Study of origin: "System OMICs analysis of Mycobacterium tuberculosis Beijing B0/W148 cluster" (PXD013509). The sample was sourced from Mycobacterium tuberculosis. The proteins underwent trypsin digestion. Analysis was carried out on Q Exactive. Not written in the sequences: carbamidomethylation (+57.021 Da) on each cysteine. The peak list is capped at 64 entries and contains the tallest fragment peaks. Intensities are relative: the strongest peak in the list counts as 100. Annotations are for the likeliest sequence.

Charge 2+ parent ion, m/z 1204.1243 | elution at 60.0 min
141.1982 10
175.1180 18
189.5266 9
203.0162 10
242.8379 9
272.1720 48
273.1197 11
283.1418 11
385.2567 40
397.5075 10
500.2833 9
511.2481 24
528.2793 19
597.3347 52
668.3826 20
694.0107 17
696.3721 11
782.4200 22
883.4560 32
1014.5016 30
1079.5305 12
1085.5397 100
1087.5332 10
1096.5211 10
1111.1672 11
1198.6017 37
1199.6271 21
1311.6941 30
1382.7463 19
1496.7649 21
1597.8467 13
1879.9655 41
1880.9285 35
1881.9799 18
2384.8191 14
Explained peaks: 175.12 -> y1 | 272.17 -> y2 | 385.26 -> y3 | 500.28 -> y4 | 597.33 -> y5 | 668.38 -> y6 | 782.42 -> y7 | 883.46 -> y8 | 1014.50 -> y9 | 1085.54 -> y10 | 1198.60 -> y11 | 1311.69 -> y12 | 1382.75 -> y13 | 1496.76 -> y14 | 1597.85 -> y15 | 1879.97 -> y18 | 528.28 -> b6 | 696.37 -> b8 | 1096.52 -> b12 | 511.25 -> b6-NH3 | 1079.53 -> b12-NH3 | 273.12 -> internal TGN | 283.14 -> internal NPA
Peptide matches:
* VGVTGNPANTNALIAMTNAPDIPR	0.99
Chemical formula: C102H171N31O34S | Theoretical neutral mass: 2406.2325 Da | Error: +0.6 ppm | Intensity explained: 78% | Backbone bonds with an ion: 17 of 23 | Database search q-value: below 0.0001 | Source protein: Malate dehydrogenase (mdh, P9WK13) | Organism: Mycobacterium tuberculosis | Measured neutral mass: 2406.234 Da | Order taken from the database: V1-N6, P7-A8